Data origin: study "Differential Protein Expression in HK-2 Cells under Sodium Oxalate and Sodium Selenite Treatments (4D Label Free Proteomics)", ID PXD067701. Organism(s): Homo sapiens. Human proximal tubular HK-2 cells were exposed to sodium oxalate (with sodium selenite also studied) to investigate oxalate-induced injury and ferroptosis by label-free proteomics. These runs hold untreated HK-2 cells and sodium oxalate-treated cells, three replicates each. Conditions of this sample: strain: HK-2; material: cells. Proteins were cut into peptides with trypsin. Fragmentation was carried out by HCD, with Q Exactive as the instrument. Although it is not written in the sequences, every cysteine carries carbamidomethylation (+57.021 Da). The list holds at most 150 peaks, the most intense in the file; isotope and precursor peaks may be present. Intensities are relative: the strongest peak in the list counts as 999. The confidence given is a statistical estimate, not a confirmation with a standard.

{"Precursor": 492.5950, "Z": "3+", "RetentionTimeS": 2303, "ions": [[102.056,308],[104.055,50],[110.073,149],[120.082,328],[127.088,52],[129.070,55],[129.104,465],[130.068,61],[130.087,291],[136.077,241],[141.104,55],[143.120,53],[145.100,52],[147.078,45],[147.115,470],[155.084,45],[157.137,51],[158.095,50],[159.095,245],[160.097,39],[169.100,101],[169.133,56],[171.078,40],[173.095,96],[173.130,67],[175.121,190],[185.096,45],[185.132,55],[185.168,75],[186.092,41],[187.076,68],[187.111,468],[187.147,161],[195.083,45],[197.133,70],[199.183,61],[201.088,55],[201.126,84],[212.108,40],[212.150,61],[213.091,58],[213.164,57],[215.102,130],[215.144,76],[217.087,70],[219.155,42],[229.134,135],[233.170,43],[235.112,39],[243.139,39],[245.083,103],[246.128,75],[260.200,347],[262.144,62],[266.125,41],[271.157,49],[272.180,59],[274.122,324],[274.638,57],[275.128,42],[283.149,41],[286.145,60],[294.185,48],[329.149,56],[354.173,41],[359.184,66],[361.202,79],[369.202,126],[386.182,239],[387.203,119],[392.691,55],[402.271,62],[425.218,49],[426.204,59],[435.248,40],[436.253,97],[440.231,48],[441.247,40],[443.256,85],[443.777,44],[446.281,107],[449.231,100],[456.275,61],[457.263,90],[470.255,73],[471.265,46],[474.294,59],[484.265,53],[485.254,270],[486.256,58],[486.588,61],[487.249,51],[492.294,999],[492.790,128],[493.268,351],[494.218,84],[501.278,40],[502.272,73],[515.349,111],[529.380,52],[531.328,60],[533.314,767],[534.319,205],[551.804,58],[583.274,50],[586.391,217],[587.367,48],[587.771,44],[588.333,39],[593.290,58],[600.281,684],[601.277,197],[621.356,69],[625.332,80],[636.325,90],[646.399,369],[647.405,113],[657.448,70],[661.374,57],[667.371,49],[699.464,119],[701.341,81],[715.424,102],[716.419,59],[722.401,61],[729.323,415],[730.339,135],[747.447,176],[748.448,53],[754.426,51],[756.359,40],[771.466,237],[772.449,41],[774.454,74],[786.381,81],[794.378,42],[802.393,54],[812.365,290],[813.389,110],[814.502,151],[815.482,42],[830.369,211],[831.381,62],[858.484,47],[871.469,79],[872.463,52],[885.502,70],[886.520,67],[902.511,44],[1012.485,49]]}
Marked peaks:
  147.115 y1 +K
  260.200 y2 +I
  446.281 y3 +W
  533.314 y4 +S
  646.399 y5 +I
  747.447 y6 +T
  271.157 b2 +NR
  386.182 b3 +D
  485.254 b4 +V
  600.281 b5 +D
  729.323 b6 +E
  830.369 b7 +T
  129.104 y1-H2O
  130.087 y1-NH3
  858.484 y7-H2O
  812.365 b7-H2O
  1012.485 b9-H2O
  486.588 parent-H2O+++
  102.056 imm(E)
  159.095 imm(W)
  160.097 imm(W) isotope
  486.256 b4 isotope
  534.319 y4 isotope
  647.405 y5 isotope
  748.448 y6 isotope
Sequences that fit:
#1 NRDVDETISWIK (99%)
PTMs: none
Elemental formula: C64H102N18O22
Error: +14.6 ppm
Explained intensity: 36%
Bonds covered: 10 of 11
Protein: Spectrin alpha chain, non-erythrocytic 1 (SPTAN1, Q13813)
Residues: 261-272
Taxon: Homo sapiens
Neutral mass: 1474.763 Da
Cleavage: one end was not made by the enzyme
Residues the ladder does not order: N1-R2